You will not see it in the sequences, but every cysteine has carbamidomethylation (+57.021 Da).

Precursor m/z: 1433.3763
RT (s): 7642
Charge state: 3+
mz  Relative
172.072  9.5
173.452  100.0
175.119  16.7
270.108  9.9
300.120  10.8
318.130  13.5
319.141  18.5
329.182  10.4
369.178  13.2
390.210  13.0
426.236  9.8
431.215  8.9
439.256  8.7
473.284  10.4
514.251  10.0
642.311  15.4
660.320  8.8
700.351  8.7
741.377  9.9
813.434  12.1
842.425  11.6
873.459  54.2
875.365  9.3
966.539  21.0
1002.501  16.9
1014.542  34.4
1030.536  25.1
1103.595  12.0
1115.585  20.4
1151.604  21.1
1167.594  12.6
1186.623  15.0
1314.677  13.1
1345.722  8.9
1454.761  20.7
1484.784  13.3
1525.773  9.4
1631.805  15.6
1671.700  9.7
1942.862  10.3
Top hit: TTDITGAVTLPDGVEMVM[Oxidation]PGDNITMTVELIHPIAM[Oxidation]EQGLR (prob. 0.15); else TTDITGAVTLPDGVEMVMPGDNITM[Oxidation]TVELIHPIAM[Oxidation]EQGLR (prob. 0.10); else TTDITGAVTLPDGVEM[Oxidation]VMPGDNITMTVELIHPIAM[Oxidation]EQGLR (prob. 0.10); else TTDITGAVTLPDGVEMVM[Oxidation]PGDNITM[Oxidation]TVELIHPIAMEQGLR (prob. 0.10)
These differ only in where the modification sits.
Assignments for the first candidate: y1 (175.12), int(PDG) (270.11), b3-H2O (300.12), b3 (318.13), int(NIT) (329.18), int(PDGV) (369.18), b4 (431.22), y4 (473.28), b5-H2O (514.25), b7-H2O (642.31), b7 (660.32), b8-H2O (741.38), b9-H2O (842.43), y9-CH4SO (966.54), y9 (1030.54), y10-CH4SO (1103.60), y10 (1167.59)

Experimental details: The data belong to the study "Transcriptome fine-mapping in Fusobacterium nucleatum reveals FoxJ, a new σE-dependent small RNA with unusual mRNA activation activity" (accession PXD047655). Source organism: Fusobacterium nucleatum subsp. nucleatum ATCC 23726. The sample: strain: ATCC 23726; material: cells; genome: NZ_CP028109.1. Enzyme used for proteolysis: trypsin. Fragmentation was carried out by HCD, with Orbitrap Fusion as the instrument.